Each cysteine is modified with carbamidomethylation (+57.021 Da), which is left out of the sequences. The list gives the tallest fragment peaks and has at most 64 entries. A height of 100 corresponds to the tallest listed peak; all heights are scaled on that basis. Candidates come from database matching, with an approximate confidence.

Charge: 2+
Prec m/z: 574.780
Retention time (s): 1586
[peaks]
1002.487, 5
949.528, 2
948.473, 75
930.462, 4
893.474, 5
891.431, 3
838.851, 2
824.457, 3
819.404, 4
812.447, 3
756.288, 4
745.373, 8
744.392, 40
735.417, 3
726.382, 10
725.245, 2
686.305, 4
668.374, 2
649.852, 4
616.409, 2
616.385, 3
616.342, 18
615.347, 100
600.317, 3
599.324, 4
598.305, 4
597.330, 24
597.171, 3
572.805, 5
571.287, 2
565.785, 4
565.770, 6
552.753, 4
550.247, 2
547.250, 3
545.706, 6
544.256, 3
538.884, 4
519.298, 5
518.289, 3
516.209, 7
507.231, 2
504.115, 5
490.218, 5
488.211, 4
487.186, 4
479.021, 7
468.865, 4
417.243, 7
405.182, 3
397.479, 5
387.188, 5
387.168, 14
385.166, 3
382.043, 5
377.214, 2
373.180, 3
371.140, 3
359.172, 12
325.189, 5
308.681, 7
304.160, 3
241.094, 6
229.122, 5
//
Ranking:
1. EAGFEPTLER (prob. 99%)
Monoisotopic mass: 1147.5510 Da; Matched intensity: 58%; Bonds covered: 6 of 9; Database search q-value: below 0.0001; Source protein: DgoK, 2-dehydro-3-deoxygalactonokinase (dgoK, Q579F6); Organism: Brucella abortus; Residues the ladder does not order: E1-A2, G3-F4, E9-R10
Assignments: 304.160 -> y2; 417.243 -> y3; 518.289 -> y4; 615.347 -> y5; 744.392 -> y6; 948.473 -> y8; 405.182 -> b4; 597.330 -> y5-H2O; 726.382 -> y6-H2O; 930.462 -> y8-H2O; 1002.487 -> y9-NH3; 387.168 -> b4-H2O; 516.209 -> b5-H2O; 565.770 -> prec-H2O²⁺

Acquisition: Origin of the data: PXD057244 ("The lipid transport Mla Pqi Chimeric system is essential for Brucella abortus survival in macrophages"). The sample was sourced from Brucella abortus. The sample: material: cell lysate; extract: Strep-tag affinity pull-down of MpcA (MagStrep XT beads). Proteolytic enzyme: trypsin. Note that the instrument was timsTOF Pro.